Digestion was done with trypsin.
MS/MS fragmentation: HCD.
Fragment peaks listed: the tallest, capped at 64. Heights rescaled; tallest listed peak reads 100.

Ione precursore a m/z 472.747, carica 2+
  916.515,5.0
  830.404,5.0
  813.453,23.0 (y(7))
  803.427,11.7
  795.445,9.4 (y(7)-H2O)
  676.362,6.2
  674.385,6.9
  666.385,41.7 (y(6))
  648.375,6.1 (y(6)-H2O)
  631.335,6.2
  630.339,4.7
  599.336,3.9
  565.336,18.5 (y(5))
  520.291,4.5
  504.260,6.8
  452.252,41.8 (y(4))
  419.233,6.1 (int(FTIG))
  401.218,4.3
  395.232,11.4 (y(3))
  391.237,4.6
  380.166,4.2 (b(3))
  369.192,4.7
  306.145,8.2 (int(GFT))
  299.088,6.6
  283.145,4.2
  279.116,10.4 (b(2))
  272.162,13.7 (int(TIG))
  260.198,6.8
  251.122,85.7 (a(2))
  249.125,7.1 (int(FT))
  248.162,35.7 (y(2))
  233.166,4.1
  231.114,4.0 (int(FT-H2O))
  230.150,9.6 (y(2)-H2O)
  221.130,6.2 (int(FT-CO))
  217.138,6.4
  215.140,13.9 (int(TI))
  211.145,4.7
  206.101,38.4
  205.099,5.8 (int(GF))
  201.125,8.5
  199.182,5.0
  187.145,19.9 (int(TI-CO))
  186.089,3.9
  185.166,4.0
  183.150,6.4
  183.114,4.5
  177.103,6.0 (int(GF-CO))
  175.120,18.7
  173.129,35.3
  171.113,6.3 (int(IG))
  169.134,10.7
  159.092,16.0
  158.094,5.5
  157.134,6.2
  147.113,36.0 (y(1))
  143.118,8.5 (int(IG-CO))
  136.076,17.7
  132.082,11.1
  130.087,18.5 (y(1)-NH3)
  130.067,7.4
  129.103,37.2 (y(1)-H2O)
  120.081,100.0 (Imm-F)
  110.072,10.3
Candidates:
1. MFTIGFTK: 0.90
Mods: none | Formula: C45H69N9O11S | Calculated mass: 943.4837 Da | Source protein: Small ribosomal subunit protein eS1 (CFC21_062658, A0A9R1GWL1) | Residues whose order the peaks leave open: none